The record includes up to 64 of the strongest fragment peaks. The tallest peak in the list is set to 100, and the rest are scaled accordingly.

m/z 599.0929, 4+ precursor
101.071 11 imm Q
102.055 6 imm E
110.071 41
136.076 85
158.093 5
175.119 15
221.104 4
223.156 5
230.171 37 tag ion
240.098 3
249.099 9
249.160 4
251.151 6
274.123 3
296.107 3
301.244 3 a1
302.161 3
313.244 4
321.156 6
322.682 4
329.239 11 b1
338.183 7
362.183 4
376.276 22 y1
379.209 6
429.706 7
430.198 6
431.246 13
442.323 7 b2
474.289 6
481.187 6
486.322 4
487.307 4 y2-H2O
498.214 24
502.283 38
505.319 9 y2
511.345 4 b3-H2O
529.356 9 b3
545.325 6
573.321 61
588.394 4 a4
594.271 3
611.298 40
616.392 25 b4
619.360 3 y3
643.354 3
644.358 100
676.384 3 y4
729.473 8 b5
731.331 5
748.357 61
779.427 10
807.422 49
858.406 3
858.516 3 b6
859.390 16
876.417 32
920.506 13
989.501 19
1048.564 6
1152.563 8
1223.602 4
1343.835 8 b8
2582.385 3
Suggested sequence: [TMT6plex]-VISSIEQK[TMT6plex]TSADGNEK[TMT6plex]
Assignment confidence: 0.90
Mods: a TMT 6/10/11-plex tag on the N-terminus, a TMT 6/10/11-plex tag on K8 and a TMT 6/10/11-plex tag on K16 | Chemical formula: C94[13C]12H180N23[15N]3O35 | Theoretical neutral mass: 2392.3418 Da | Intensity explained: 19% | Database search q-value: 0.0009 | Source protein: 14-3-3 protein gamma (YWHAG, P61981)

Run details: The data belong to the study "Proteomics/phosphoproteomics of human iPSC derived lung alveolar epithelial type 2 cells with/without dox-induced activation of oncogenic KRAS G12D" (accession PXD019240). This sample is of Homo sapiens origin. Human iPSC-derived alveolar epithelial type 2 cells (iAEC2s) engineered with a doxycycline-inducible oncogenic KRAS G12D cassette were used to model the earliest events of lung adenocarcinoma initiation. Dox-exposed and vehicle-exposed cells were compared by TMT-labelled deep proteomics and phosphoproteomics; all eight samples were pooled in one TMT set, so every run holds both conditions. Sample conditions: strain: iPSC line with NKX2-1 GFP and SFTPC tdTomato reporters; material: iPSC-derived alveolar epithelial type 2 cells; genotype: doxycycline-inducible KRAS G12D in AAVS1; extract: whole proteome; tmt mix: doxycycline vs vehicle. Protein digestion was performed with trypsin. Tandem mass spectra were obtained on Q Exactive HF-X. Charge deconvolution was applied to those fragments whose charge was readable.